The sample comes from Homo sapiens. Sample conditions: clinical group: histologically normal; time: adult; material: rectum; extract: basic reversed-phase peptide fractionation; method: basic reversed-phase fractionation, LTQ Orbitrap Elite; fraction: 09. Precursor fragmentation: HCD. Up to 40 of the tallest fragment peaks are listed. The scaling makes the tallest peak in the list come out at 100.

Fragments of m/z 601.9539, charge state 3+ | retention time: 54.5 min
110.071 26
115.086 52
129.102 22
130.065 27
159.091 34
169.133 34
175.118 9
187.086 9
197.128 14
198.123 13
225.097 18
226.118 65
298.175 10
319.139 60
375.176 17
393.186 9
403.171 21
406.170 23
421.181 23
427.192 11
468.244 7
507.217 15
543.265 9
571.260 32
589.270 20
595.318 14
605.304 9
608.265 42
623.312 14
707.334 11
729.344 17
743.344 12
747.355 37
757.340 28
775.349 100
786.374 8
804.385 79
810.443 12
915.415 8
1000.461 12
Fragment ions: 319.139 y2 +HY, 406.170 y3 +S, 507.217 y4 +T, 608.265 y5 +T, 707.334 y6 +V, 804.385 y7 +P, 421.181 b4, 589.270 b6 +PA, 775.349 b7 +W, 1000.461 b9 +PQ, 786.374 y7-H2O, 915.415 y8-NH3, 403.171 b4-H2O, 571.260 b6-H2O, 757.340 b7-H2O, 393.186 a4, 747.355 a7, 169.133 int(PV-CO), 197.128 int(PV), 198.123 int(PQ-CO), 225.097 int(SH), 226.118 int(PQ), 298.175 int(PVT), 427.192 int(TTSH), 623.312 int(PVTTSH), 110.071 immonium H, 159.091 immonium W
Proposed peptide: EGPHPAWPQPVTTSHY (confidence 99%)
Mods: none
Theoretical neutral mass: 1802.8376 Da
Error: +1.2 ppm
Intensity explained: 78%
Neutral mass: 1802.840 Da
Residues whose order the peaks leave open: E1-H4, P5-A6, P8-Q9, H15-Y16